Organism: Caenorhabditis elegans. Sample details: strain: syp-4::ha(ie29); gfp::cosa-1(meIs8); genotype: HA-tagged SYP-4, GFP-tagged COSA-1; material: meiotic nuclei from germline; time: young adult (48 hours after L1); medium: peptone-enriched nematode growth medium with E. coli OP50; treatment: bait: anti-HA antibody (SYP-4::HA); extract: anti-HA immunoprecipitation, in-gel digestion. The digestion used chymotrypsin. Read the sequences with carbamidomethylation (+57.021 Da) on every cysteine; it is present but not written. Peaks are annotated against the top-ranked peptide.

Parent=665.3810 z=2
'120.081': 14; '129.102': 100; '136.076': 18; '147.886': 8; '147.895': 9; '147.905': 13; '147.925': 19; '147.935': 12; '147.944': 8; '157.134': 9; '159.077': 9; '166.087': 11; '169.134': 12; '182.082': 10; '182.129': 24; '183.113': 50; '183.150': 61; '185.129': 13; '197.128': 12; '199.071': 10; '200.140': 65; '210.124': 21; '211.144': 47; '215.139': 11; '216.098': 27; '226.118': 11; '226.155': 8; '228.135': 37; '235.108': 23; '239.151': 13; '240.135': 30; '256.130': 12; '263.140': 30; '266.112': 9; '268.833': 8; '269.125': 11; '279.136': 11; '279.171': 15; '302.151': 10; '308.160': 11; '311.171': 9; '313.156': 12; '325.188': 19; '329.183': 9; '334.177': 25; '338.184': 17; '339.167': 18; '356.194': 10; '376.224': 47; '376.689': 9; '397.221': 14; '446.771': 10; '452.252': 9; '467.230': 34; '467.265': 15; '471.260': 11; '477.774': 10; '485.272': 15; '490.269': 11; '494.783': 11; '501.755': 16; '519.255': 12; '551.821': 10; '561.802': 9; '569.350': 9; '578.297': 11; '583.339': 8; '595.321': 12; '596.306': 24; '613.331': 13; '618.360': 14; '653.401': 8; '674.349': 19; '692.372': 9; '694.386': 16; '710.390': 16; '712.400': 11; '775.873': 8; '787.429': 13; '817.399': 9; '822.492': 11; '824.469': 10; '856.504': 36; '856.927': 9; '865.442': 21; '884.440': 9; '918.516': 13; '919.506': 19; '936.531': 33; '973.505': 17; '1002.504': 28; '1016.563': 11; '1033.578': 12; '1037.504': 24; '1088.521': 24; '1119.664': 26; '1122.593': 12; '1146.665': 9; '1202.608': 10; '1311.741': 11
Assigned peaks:
166.09,y_1 +F
279.17,y_2 +L
376.22,y_3 +P
490.27,y_4 +N
618.36,y_5 +K
551.82,y_9++
228.14,b_2 +QV
356.19,b_3 +Q
613.33,b_5 +KE
712.40,b_6 +V
477.77,b_8++ +KN
210.12,b_2-H2O
338.18,b_3-H2O
339.17,b_3-NH3
467.27,b_4-NH3
595.32,b_5-H2O
596.31,b_5-NH3
694.39,b_6-H2O
822.49,b_7-H2O
936.53,b_8-H2O
1033.58,b_9-H2O
1146.67,b_10-H2O
200.14,a_2
325.19,NPL internal
471.26,EVKN internal
485.27,VQKE internal
120.08,imm. F
ID: QVQKEVKNPLF
Certainty: near certain
Chemical formula: C61H100N16O17
Calculated monoisotopic mass: 1328.7452 Da
Precursor mass error: +1.7 ppm
Explained intensity: 29%
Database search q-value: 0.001
Protein: Large ribosomal subunit protein eL8 (rpl-7A, Q966C6)
Species: Caenorhabditis elegans
Stretches of unproven order: Q1-V2, K4-E5